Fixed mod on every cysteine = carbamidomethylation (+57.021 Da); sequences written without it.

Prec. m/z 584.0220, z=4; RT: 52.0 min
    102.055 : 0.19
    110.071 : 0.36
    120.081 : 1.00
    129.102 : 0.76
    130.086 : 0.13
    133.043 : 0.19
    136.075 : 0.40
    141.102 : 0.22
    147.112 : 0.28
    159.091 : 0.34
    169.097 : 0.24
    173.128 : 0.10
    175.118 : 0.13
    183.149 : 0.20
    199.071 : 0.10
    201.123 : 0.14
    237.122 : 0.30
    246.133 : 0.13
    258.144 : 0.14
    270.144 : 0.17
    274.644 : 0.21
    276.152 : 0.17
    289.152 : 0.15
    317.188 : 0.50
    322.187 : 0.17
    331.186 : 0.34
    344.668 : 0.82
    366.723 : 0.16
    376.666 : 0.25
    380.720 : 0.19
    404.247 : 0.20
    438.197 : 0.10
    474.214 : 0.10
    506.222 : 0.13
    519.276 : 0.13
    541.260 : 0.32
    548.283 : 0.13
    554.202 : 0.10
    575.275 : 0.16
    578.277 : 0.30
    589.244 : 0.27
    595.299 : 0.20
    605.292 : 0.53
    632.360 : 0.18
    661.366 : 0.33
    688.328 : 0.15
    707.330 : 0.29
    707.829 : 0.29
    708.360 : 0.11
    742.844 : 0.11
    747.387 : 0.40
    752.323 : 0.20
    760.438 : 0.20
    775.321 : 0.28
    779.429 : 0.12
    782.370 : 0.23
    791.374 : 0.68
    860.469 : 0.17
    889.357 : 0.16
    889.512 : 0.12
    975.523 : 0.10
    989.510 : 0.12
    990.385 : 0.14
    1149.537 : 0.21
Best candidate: FKDDVM(+15.99)PATYCEIDLDKEK 99%
Precursor mass error: -0.6 ppm
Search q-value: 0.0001
Protein: Transmembrane 9 superfamily member 3 (TM9SF3, Q9HD45)
Protein positions: 98-116
Organism: Homo sapiens
Fragment ions: 147.112 -> y1, 276.152 -> y2, 404.247 -> y3, 519.276 -> y4, 632.360 -> y5, 747.387 -> y6, 860.469 -> y7, 989.510 -> y8, 1149.537 -> y9, 575.275 -> y9^2, 707.330 -> y11^2, 742.844 -> y12^2, 791.374 -> y13^2, 506.222 -> b4, 605.292 -> b5, 752.323 -> b6, 376.666 -> b6^2, 129.102 -> y1-H2O, 130.086 -> y1-NH3, 258.144 -> y2-H2O, 782.370 -> y13-H2O^2, 688.328 -> b6-CH4SO, 270.144 -> internal PAT, 102.055 -> E immonium, 120.081 -> F immonium, 133.043 -> C(cam) immonium, 136.075 -> Y immonium, 707.829 -> y11^2+i

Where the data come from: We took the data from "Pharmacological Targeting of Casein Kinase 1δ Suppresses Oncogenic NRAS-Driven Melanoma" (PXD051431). The sample originates from Homo sapiens. The study asks how oncogenic NRAS Q61 mutants are stabilised in melanoma and identifies CK1δ and the deubiquitinase USP46 as regulators. Tandem affinity purification coupled to mass spectrometry was used to find interactors of FLAG-S-tagged NRAS Q61R and USP46, compared with an empty vector control, in melanoma cells. Experimental condition: material: cells; treatment: bait: FLAG-S-USP46; extract: tandem affinity purification (anti-FLAG then S-protein). The sample was digested using trypsin. Tandem mass spectra were obtained on Q Exactive by means of HCD fragmentation.